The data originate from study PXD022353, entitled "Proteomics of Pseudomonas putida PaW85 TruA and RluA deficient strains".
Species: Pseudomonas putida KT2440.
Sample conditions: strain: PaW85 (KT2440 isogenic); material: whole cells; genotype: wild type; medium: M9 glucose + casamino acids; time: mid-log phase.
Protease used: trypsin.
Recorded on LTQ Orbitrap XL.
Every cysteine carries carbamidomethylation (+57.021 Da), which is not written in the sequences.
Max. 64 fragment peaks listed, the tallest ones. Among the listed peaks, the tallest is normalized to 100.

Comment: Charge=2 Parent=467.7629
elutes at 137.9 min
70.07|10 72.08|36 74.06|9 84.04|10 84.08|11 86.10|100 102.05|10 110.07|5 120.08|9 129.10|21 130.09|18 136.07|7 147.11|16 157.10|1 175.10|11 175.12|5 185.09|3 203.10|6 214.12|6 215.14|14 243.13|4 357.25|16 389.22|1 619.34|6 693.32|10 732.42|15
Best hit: TTLFDPIK
Probability: 65%
Runners-up: TTIFDPIK, probability 25%
Leucine and isoleucine cannot be told apart here.
Fragment matches, taking the likeliest candidate:
147.11  y1
357.25  y3
619.34  y5
732.42  y6
203.10  b2
129.10  y1-H2O
130.09  y1-NH3
185.09  b2-H2O
74.06  a1
175.10  a2
215.14  int. TL
70.07  imm(P)
84.08  imm(K-NH3)
86.10  imm(L/I)
120.08  imm(F)